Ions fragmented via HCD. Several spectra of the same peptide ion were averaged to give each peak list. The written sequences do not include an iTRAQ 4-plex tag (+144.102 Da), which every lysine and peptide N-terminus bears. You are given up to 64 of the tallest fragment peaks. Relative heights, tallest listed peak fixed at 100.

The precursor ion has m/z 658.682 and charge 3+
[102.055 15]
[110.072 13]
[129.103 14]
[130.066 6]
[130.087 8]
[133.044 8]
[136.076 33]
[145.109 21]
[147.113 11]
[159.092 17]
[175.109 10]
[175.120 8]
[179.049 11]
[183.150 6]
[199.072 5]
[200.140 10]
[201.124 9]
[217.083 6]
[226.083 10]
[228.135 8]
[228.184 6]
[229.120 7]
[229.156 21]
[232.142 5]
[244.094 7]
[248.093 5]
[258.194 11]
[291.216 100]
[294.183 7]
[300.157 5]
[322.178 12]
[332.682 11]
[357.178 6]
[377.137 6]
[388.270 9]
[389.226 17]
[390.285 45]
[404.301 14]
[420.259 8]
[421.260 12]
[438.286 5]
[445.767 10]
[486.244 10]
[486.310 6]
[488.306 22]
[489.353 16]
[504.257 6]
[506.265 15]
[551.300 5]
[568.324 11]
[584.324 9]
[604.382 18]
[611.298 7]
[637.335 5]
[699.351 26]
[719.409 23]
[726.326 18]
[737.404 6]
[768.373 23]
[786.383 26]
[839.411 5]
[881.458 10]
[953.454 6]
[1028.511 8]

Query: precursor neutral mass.
Evaluating 3 × (m/z − 1.00728) gives 1973.024 Da.

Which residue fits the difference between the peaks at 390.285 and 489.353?
Measured gap 99.068 versus residue mass 99.068: a match to valine (V).

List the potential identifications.
#1 IYYDSIENLDDVVK, 0.99

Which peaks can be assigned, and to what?
E immonium at 102.06, Y immonium at 136.08, tag ion at 145.11, int(NL-CO) at 200.14, int(SI) at 201.12, int(EN-H2O) at 226.08, int(NL) at 228.14, int(LD) at 229.12, int(EN) at 244.09, b1 at 258.19, y1 at 291.22, y4-NH3++ at 294.18, int(IEN) at 357.18, y2 at 390.29, b2 at 421.26, y3 at 489.35, b3 at 584.32, y4 at 604.38, b4 at 699.35, y5 at 719.41, b5-H2O at 768.37, b5 at 786.38, b6-H2O at 881.46, b7 at 1028.51

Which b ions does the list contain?
b1, b2, b3, b4, b5 and b7.

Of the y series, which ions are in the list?
y1, y2, y3, y4 and y5.

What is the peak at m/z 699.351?
What appears at m/z 699.351 is b4, namely the first 4 residues (IYYD), charge 1+.